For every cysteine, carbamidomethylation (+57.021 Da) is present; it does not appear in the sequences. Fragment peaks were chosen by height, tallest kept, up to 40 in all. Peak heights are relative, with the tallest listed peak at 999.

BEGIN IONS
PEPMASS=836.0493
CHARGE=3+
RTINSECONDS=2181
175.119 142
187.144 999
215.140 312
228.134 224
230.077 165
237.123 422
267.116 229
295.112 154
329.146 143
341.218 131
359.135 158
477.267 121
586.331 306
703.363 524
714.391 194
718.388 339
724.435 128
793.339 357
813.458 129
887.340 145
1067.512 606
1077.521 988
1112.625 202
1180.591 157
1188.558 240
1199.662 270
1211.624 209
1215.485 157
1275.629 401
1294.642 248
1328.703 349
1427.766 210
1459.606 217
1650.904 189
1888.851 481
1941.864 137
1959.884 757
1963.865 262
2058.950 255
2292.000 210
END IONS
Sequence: TLNDVNMNDFHQPNYPETSAAK (confidence 60%)
Annotated peaks:
477.267: y5
703.363: y7
1077.521: y10
1963.865: y17
2292.000: y20
215.140: b2
1188.558: y11-NH3
187.144: a2
329.146: int NDV

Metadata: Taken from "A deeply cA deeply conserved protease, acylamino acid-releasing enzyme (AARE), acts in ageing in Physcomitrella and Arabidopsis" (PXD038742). Experimental condition: organism: Physcomitrella patens. The protease here was trypsin. The instrument used was Q Exactive.